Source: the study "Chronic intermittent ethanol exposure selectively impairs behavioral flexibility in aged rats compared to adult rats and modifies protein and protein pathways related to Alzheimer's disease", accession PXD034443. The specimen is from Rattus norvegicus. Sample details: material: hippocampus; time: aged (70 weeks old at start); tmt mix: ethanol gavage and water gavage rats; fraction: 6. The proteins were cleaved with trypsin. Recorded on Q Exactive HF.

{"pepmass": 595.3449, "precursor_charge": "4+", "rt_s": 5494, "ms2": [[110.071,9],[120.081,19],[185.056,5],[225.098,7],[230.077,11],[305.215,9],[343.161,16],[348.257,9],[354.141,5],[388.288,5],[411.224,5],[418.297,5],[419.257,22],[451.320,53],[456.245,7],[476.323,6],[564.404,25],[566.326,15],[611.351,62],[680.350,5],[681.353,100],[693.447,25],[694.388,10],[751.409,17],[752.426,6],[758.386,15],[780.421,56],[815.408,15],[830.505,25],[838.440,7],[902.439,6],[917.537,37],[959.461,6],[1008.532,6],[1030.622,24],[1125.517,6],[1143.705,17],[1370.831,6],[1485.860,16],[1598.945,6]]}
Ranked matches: {"(tmtpro)-NFDVIDNLIISHELK(tmtpro)": "99%"}
Modified residues: a TMTpro tag on the N-terminus and a TMTpro tag on K15; Error: +0.1 ppm; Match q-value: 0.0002; Neutral mass: 2377.350 Da
Assignments: b3 (681.353), b4 (780.421), y1 (451.320), y5 (917.537), y4 (830.505), y2 (564.404), y3 (693.447), y6 (1030.622), b1 (419.257), immonium F (120.081), y7 (1143.705), internal-IDN (343.161), y10 (1485.860), b2 (566.326), internal-DN (230.077), intact tag (305.215), immonium H (110.071), internal-IDNL (456.245), internal-SH (225.098), a4 (752.426), b6 (1008.532), y9 (1370.831), y11 (1598.945), internal-SHE (354.141)